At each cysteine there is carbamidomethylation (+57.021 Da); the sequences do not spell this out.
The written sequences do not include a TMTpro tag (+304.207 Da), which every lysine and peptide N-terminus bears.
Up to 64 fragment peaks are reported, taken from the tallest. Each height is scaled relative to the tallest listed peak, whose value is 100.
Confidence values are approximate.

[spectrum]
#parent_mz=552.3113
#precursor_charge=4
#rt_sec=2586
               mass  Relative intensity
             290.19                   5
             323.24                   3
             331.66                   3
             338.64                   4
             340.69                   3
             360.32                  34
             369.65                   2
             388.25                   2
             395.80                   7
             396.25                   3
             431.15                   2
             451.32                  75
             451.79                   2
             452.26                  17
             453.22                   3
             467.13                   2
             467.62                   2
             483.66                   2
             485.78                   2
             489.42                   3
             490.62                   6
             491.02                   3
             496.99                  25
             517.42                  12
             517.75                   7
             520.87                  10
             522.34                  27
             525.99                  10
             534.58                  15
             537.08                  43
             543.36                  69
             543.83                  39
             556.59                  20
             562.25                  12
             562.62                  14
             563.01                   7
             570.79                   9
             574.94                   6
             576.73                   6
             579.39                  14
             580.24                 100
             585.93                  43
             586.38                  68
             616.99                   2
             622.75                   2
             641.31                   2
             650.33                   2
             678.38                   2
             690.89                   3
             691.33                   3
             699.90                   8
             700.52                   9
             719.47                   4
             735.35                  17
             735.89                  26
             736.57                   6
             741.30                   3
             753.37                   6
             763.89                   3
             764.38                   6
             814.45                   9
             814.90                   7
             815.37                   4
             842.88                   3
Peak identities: 451.32 y1+, 520.87 b7++, 522.34 y2+, 543.36 b14+++, 556.59 b8++, 562.62 b15+++, 579.39 y3+, 585.93 y16+++ or b16+++, 699.90 b11++, 719.47 y5-H2O+, 735.89 b12++, 814.45 b14++
ID: FGHGTHVASTVAGTGAK, near certain
Chemical formula: C85[13C]14H158N24[15N]4O28 | Matched intensity: 37% | Bond coverage: 7 of 16 | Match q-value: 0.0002 | Source protein: Peptidase S8/S53 domain-containing protein (KY5_3092, A0A291Q8I4) | Location: 272-288 | Species: Streptomyces formicae | Residues the ladder does not order: F1-V7, S9-V11, G13-T14

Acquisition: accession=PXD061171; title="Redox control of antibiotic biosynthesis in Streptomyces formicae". Species of origin: Streptomyces formicae. Recorded for this sample: material: whole-cell biomass; medium: SFM agar; time: 5 days growth. For digestion, trypsin was used. MS/MS on Orbitrap Eclipse, fragmentation by CID. Fragments were measured at unit resolution, so match them within 0.5 m/z.